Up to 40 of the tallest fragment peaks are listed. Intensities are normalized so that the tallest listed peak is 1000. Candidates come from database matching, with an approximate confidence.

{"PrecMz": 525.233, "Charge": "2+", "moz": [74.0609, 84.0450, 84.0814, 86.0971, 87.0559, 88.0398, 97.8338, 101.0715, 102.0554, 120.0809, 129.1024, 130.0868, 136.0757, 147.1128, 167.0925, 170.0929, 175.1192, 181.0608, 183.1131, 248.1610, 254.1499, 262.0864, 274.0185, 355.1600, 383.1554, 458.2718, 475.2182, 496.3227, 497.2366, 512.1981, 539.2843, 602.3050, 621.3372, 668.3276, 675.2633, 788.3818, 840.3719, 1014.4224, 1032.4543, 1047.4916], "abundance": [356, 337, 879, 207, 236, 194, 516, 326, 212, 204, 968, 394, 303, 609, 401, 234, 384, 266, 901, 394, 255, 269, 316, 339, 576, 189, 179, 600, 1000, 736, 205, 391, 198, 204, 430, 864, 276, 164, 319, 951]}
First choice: NM(+15.99)WANNAGR
Match confidence: fairly confident
Also possible: nothing close
Molecular formula: C42H64N16O14S; Calculated mass: 1048.4509 Da; Matched intensity: 13%; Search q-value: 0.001; Taxon: Flavobacterium johnsoniae; Order not shown by the fragments: N1-M2, A4-G8
Explained peaks:
175.1192: y1
602.3050: y6
788.3818: y7
262.0864: b2
87.0559: a1

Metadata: The analysed material came from Flavobacterium johnsoniae. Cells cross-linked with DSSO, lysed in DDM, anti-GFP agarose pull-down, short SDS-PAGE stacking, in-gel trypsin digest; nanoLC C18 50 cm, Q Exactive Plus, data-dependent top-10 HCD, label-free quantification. The sample: strain: CJ1827 (streptomycin-resistant derivative of ATCC 17061); material: cell lysate; medium: Casitone Yeast Extract (CYE); extract: anti-GFP co-immunoprecipitation after DSSO cross-linking. Proteins were proteolysed with trypsin. Instrument: Q Exactive Plus. Fragment peaks have been charge-reduced to 1+ wherever their charge could be determined.